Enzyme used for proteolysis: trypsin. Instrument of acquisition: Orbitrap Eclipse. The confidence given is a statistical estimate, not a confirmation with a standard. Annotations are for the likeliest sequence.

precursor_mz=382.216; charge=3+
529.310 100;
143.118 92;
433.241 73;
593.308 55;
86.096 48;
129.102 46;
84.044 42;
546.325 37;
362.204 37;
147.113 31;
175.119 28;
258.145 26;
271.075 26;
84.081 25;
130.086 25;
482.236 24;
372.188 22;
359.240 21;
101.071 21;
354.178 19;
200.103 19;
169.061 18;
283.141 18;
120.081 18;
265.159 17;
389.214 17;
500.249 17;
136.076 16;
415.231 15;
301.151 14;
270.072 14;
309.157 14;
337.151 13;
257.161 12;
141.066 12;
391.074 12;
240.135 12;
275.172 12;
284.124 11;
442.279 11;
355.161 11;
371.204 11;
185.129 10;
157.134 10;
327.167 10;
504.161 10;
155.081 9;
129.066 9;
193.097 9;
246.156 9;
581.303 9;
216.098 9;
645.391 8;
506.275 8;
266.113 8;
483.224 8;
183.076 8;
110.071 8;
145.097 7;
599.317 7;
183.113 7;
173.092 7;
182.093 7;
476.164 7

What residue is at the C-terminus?
Residue: lysine (K).

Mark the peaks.
147.113 is y1 +K | 275.172 is y2 +Q | 362.204 is y3 +S | 433.241 is y4 +A | 546.325 is y5 +L | 645.391 is y6 +V | 200.103 is b2 +QA | 301.151 is b3 +T | 372.188 is b4 +A | 500.249 is b5 +Q | 599.317 is b6 +V | 129.102 is y1-18 | 130.086 is y1-17 | 257.161 is y2-18 | 258.145 is y2-17 | 173.092 is y3-17(2+) | 415.231 is y4-18 | 182.093 is b2-18 | 183.076 is b2-17 | 283.141 is b3-18 | 284.124 is b3-17 | 354.178 is b4-18 | 355.161 is b4-17 | 482.236 is b5-18 | 483.224 is b5-17 | 581.303 is b6-18 | 101.071 is a1 | 157.134 is internal-LA-28 | 185.129 is internal-LA | 216.098 is internal-SQ | 84.044 is Imm-Q-17 | 84.081 is Imm-K-17 | 86.096 is Imm-L/I

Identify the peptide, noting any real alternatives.
QATAQVLASQK
Confidence: 99%

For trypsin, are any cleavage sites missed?
No, none.